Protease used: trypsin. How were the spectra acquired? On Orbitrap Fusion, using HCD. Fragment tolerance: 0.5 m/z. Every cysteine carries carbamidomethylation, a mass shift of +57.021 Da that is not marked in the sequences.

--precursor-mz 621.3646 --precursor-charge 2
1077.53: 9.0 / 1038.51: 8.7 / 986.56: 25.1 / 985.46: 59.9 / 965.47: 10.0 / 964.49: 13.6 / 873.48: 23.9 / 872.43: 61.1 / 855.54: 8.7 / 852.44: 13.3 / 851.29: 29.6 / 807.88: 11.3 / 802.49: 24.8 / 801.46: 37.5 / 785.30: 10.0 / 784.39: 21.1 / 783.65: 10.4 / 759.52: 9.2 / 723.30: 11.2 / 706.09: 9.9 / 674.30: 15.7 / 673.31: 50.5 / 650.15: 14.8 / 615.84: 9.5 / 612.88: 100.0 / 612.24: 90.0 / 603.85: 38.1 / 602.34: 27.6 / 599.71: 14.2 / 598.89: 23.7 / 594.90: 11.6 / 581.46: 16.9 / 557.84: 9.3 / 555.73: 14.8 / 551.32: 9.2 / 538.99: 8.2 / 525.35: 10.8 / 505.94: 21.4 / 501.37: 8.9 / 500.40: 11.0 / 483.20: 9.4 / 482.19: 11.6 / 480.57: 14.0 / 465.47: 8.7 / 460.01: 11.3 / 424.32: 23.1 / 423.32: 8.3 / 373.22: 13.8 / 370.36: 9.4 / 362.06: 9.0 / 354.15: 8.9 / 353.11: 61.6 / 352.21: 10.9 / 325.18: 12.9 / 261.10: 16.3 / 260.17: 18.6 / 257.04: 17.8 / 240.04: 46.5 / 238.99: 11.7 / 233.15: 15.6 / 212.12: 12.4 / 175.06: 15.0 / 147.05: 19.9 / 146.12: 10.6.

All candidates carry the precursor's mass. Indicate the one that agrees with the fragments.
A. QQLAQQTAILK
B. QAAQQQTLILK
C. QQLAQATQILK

Answer: C

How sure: 99%
Peak identities: prec-H2O 2+ = 612.24, b3-NH3 = 353.11, y8 = 872.43, y9 = 985.46, y6 = 673.31, b2-NH3 = 240.04, y7 = 801.46, b8-H2O = 851.29, y5 = 602.34, y9 M+1 = 986.56, y7 M+1 = 802.49, y8 M+1 = 873.48, y7-NH3 = 784.39, y1 = 147.05, y2 = 260.17, b2 = 257.04, y6 M+1 = 674.30, y3 = 373.22, b9-H2O = 964.49, b8-H2O M+1 = 852.44, b2-H2O = 238.99, b7-H2O = 723.30, b3-H2O = 352.21, y7-NH3 M+1 = 785.30, b5-H2O = 551.32, b10-H2O = 1077.53, b3-NH3 M+1 = 354.15